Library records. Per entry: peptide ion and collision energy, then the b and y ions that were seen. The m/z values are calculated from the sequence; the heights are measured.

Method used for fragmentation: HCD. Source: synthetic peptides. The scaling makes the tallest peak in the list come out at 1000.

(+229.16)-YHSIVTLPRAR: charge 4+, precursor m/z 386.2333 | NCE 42
m/z=393.234; intensity=1000; label=b1
m/z=175.119; intensity=350; label=y1
m/z=265.650; intensity=290; label=b2^2
m/z=406.759; intensity=270; label=y7^2
m/z=530.292; intensity=240; label=b2
m/z=499.310; intensity=210; label=y4
m/z=357.224; intensity=200; label=y6^2
m/z=250.159; intensity=190; label=y4^2
m/z=309.166; intensity=190; label=b3^2
m/z=246.156; intensity=140; label=y2
m/z=306.701; intensity=120; label=y5^2
m/z=617.324; intensity=90; label=b3
m/z=713.442; intensity=90; label=y6
m/z=463.301; intensity=40; label=y8^2
m/z=506.817; intensity=40; label=y9^2
m/z=612.394; intensity=40; label=y5
m/z=812.510; intensity=40; label=y7
m/z=365.708; intensity=20; label=b4^2
m/z=730.409; intensity=10; label=b4

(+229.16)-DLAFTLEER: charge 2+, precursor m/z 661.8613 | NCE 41
m/z=175.119; intensity=1000; label=y1
m/z=304.162; intensity=900; label=y2
m/z=529.318; intensity=890; label=b3
m/z=345.197; intensity=860; label=b1
m/z=676.387; intensity=670; label=b4
m/z=777.434; intensity=560; label=b5
m/z=978.525; intensity=520; label=y8
m/z=458.281; intensity=490; label=b2
m/z=865.441; intensity=190; label=y7
m/z=794.404; intensity=130; label=y6
m/z=890.518; intensity=120; label=b6
m/z=647.336; intensity=100; label=y5
m/z=1019.561; intensity=100; label=b7
m/z=546.288; intensity=90; label=y4
m/z=1148.604; intensity=90; label=b8
m/z=433.204; intensity=50; label=y3

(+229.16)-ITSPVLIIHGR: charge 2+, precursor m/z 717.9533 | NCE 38
m/z=343.254; intensity=1000; label=b1
m/z=1092.652; intensity=610; label=y10
m/z=840.539; intensity=490; label=b6
m/z=444.302; intensity=380; label=b2
m/z=953.623; intensity=370; label=b7
m/z=727.455; intensity=360; label=b5
m/z=904.573; intensity=340; label=y8
m/z=531.334; intensity=330; label=b3
m/z=175.119; intensity=270; label=y1
m/z=991.605; intensity=210; label=y9
m/z=369.199; intensity=180; label=y3
m/z=1066.707; intensity=160; label=b8
m/z=232.140; intensity=130; label=y2
m/z=482.283; intensity=100; label=y4
m/z=595.367; intensity=90; label=y5
m/z=602.387; intensity=80; label=b9^2
m/z=708.452; intensity=70; label=y6
m/z=1260.788; intensity=70; label=b10
m/z=807.520; intensity=40; label=y7
m/z=630.898; intensity=30; label=b10^2
m/z=452.790; intensity=20; label=y8^2

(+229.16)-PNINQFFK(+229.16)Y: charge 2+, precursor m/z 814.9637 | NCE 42
m/z=441.266; intensity=1000; label=b2
m/z=796.451; intensity=690; label=b5
m/z=668.393; intensity=640; label=b4
m/z=686.407; intensity=480; label=y3
m/z=539.339; intensity=440; label=y2
m/z=554.350; intensity=440; label=b3
m/z=943.520; intensity=410; label=b6
m/z=833.476; intensity=350; label=y4
m/z=1075.577; intensity=290; label=y6
m/z=1090.588; intensity=220; label=b7
m/z=961.534; intensity=160; label=y5
m/z=1188.661; intensity=70; label=y7
m/z=724.427; intensity=50; label=b8^2
m/z=1302.704; intensity=40; label=y8
m/z=327.223; intensity=30; label=b1

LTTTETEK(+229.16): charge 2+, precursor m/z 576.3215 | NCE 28
m/z=606.366; intensity=1000; label=y3
m/z=735.409; intensity=530; label=y4
m/z=376.276; intensity=450; label=y1
m/z=505.318; intensity=440; label=y2
m/z=836.456; intensity=430; label=y5
m/z=937.504; intensity=320; label=y6
m/z=215.139; intensity=200; label=b2
m/z=469.256; intensity=50; label=y6^2
m/z=546.277; intensity=50; label=b5
m/z=417.234; intensity=20; label=b4
m/z=519.779; intensity=20; label=y7^2
m/z=1038.552; intensity=20; label=y7

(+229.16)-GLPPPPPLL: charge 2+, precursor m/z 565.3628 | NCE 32
m/z=400.276; intensity=1000; label=b2
m/z=439.292; intensity=333; label=y4
m/z=497.328; intensity=310; label=b3
m/z=536.344; intensity=107; label=y5
m/z=342.239; intensity=71; label=y3
m/z=594.381; intensity=60; label=b4
m/z=287.192; intensity=24; label=b1
m/z=633.397; intensity=24; label=y6
m/z=730.450; intensity=24; label=y7

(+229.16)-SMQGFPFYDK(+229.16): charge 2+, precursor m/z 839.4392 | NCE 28
m/z=376.276; intensity=1000; label=y1
m/z=898.487; intensity=710; label=y5
m/z=780.391; intensity=640; label=b5
m/z=1302.603; intensity=300; label=b9
m/z=633.323; intensity=220; label=b4
m/z=576.301; intensity=210; label=b3
m/z=448.243; intensity=190; label=b2
m/z=491.303; intensity=150; label=y2
m/z=317.202; intensity=140; label=b1
m/z=1102.577; intensity=140; label=y7
m/z=654.366; intensity=120; label=y3
m/z=1024.512; intensity=70; label=b7
m/z=1045.556; intensity=60; label=y6
m/z=1230.636; intensity=50; label=y8
m/z=1361.676; intensity=40; label=y9
m/z=877.444; intensity=30; label=b6
m/z=1187.576; intensity=30; label=b8
m/z=801.434; intensity=20; label=y4